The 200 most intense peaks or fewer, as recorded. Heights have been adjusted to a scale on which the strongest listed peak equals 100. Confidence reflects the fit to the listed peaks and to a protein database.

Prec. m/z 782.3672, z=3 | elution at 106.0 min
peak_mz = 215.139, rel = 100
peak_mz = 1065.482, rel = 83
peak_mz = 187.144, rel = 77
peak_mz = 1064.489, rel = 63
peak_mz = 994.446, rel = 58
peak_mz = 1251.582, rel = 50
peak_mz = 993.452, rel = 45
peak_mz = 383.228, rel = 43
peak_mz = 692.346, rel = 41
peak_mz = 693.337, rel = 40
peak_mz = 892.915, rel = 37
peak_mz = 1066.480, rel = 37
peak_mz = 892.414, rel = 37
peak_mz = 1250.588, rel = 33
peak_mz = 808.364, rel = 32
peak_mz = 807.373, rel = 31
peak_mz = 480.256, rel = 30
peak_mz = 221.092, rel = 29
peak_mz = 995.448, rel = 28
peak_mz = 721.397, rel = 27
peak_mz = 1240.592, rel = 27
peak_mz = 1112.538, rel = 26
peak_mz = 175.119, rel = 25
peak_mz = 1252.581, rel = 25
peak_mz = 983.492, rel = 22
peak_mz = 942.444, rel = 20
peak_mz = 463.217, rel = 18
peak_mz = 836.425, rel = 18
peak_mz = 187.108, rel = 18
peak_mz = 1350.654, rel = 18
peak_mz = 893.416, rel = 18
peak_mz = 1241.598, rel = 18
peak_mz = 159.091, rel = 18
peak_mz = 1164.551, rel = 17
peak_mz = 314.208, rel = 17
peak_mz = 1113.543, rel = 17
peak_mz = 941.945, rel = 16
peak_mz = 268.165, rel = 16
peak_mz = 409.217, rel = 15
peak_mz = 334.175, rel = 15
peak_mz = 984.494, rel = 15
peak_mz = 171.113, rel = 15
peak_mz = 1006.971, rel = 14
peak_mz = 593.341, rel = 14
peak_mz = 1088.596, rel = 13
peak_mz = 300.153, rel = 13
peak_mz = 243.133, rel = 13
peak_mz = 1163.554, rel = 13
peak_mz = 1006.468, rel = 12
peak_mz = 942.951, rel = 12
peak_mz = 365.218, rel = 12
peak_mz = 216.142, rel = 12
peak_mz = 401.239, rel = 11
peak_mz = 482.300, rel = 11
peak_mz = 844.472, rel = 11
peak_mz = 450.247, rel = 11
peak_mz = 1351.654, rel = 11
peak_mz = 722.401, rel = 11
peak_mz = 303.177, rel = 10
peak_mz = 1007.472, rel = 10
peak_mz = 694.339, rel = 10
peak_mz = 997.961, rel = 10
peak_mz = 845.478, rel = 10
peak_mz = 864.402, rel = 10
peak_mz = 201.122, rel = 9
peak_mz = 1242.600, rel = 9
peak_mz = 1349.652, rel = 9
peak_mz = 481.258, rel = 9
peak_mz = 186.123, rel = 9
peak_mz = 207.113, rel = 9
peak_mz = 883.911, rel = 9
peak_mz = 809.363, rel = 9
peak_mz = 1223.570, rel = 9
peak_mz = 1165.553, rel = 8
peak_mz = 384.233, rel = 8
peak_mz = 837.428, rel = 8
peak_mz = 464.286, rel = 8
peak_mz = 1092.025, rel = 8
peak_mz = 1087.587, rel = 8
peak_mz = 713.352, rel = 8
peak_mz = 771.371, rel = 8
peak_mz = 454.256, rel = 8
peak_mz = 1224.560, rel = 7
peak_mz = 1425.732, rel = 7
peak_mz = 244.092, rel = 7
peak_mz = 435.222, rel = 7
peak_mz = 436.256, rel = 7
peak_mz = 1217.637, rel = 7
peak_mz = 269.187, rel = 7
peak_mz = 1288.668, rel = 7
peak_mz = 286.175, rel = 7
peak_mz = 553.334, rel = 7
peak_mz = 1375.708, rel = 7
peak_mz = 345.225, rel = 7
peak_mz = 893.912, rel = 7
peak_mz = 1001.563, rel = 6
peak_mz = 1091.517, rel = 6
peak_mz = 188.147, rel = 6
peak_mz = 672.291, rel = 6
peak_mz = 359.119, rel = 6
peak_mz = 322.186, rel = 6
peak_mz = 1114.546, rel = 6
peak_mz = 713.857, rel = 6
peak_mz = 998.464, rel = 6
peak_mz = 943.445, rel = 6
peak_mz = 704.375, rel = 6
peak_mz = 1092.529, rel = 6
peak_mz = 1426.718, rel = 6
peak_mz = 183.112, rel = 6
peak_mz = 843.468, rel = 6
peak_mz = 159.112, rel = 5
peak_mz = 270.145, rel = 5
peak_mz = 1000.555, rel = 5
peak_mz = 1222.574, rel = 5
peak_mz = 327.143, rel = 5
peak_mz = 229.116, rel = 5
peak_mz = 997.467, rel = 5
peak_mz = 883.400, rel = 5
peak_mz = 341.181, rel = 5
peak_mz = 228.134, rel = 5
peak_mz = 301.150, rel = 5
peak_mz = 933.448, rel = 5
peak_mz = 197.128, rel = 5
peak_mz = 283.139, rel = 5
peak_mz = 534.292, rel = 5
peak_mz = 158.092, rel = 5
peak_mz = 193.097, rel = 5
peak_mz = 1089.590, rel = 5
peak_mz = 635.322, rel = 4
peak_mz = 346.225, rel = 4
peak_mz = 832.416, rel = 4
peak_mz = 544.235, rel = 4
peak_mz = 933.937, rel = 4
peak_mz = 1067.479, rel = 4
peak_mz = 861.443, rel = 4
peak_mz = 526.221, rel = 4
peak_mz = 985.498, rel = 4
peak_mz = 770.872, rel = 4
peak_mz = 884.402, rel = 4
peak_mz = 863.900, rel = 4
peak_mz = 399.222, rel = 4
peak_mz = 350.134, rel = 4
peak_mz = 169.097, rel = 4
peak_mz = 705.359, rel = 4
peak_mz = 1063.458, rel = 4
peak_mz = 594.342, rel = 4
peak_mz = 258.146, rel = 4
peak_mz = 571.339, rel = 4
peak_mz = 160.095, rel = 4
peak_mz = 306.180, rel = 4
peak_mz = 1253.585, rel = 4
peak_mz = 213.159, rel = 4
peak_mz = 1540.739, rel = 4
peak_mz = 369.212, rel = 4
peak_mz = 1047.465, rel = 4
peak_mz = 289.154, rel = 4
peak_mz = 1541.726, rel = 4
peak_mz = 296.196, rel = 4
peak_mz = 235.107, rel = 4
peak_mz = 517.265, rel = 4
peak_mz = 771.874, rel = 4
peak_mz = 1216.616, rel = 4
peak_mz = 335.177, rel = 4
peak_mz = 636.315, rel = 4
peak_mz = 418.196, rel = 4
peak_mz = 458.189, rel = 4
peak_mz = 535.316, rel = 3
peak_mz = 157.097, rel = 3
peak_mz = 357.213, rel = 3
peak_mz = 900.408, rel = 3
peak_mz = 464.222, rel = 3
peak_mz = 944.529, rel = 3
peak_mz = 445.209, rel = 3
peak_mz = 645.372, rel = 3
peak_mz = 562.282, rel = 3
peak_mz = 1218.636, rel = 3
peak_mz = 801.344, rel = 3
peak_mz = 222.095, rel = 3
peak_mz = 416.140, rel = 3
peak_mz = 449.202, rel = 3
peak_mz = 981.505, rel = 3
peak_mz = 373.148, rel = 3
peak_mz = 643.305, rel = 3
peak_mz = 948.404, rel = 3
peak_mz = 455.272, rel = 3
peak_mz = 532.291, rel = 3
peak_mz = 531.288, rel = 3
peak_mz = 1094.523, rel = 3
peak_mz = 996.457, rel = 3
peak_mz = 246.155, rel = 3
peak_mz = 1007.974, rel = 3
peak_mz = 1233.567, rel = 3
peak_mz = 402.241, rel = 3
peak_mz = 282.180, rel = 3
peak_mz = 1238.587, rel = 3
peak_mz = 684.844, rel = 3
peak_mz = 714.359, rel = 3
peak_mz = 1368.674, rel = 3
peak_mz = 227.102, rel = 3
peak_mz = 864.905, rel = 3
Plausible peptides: {"YGIEVGGEDGKQEFDQIASFR": 0.90}
Molecular formula: C103H153N27O36
Calculated mass: 2344.0972 Da
Error: -7.4 ppm
Intensity explained: 33%
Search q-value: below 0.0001
Observed mass: 2344.080 Da
Residues the ladder does not order: G7-E8
Annotated peaks: y_1-NH3 = 158.09, y_1 = 175.12, a_2 = 193.10, b_2 = 221.09, b_2 isotope = 222.10, internal GGE = 244.09, internal GIE = 300.15, internal DGK = 301.15, a_3 = 306.18, y_2 = 322.19, b_3 = 334.18, b_3 isotope = 335.18, internal GGED = 359.12, internal GIEV = 399.22, y_3 = 409.22, a_4 = 435.22, b_4-H2O = 445.21, b_4 = 463.22, b_4 isotope = 464.22, y_4 = 480.26, y_4 isotope = 481.26, a_5 = 534.29, b_5 = 562.28, y_5 = 593.34, y_5 isotope = 594.34, y_11²⁺ = 684.84, y_6-NH3 = 704.38, y_12²⁺ = 713.35, y_12²⁺ isotope = 713.86, y_12²⁺ 2nd isotope = 714.36, y_6 = 721.40, y_6 isotope = 722.40, y_13²⁺ = 770.87, y_13²⁺ isotope = 771.37, y_13²⁺ 2nd isotope = 771.87, y_7 = 836.43, y_7 isotope = 837.43, y_15²⁺ = 863.90, y_16-H2O²⁺ = 883.40, y_16²⁺ = 892.41, y_16²⁺ isotope = 892.92, y_16²⁺ 2nd isotope = 893.42, y_16²⁺ 3rd isotope = 893.91, y_17²⁺ = 941.95, y_17²⁺ isotope = 942.44, y_17²⁺ 2nd isotope = 942.95, y_17²⁺ 3rd isotope = 943.45, y_8 = 983.49, y_8 isotope = 984.49, y_8 2nd isotope = 985.50, y_18-H2O²⁺ = 997.47, y_18-NH3²⁺ = 997.96, y_18-NH3²⁺ isotope = 998.46, y_18²⁺ = 1006.47, y_18²⁺ isotope = 1006.97, y_18²⁺ 2nd isotope = 1007.47, y_18²⁺ 3rd isotope = 1007.97, y_20²⁺ = 1091.52, y_20²⁺ isotope = 1092.03, y_20²⁺ 2nd isotope = 1092.53, y_9-H2O = 1094.52, y_9 = 1112.54, y_9 isotope = 1113.54, y_9 2nd isotope = 1114.55, y_10-H2O = 1222.57, y_10-NH3 = 1223.57, b_12 = 1233.57, y_10 = 1240.59, y_10 isotope = 1241.60, y_10 2nd isotope = 1242.60, y_13 = 1540.74

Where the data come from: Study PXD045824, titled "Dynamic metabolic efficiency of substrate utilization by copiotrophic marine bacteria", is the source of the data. The study's record names Alteromonas macleodii and Ruegeria pomeroyi DSS-3. Conditions of this sample: strain: DSS-3; material: cells; medium: acetate. The sample was digested using trypsin. Note that the instrument was Orbitrap Fusion.